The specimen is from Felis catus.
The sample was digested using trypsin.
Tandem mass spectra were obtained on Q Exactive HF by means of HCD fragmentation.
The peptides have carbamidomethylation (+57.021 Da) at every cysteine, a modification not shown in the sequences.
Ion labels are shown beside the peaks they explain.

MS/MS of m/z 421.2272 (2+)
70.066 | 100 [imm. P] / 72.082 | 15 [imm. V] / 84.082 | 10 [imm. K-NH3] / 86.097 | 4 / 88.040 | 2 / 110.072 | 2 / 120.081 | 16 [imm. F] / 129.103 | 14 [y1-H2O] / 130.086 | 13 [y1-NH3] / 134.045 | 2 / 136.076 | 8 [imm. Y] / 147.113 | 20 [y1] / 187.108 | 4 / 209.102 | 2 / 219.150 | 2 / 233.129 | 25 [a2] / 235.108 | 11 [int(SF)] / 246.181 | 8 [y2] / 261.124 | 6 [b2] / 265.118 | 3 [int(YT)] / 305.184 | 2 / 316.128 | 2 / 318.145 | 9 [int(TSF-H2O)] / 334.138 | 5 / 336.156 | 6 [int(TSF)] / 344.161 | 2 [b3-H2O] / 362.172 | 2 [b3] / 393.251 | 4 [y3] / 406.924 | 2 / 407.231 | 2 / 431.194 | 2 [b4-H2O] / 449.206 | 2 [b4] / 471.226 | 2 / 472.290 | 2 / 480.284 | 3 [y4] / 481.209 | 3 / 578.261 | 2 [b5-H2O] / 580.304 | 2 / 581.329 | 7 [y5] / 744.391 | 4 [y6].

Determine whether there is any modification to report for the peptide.
No, none to report.

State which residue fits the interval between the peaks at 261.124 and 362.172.
With a residue mass of 101.048, threonine (T) matches the gap of 101.048.

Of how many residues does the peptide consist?
7 residues.

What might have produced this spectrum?
PYTSFVK
Certainty: almost certain
Not ruled out: none found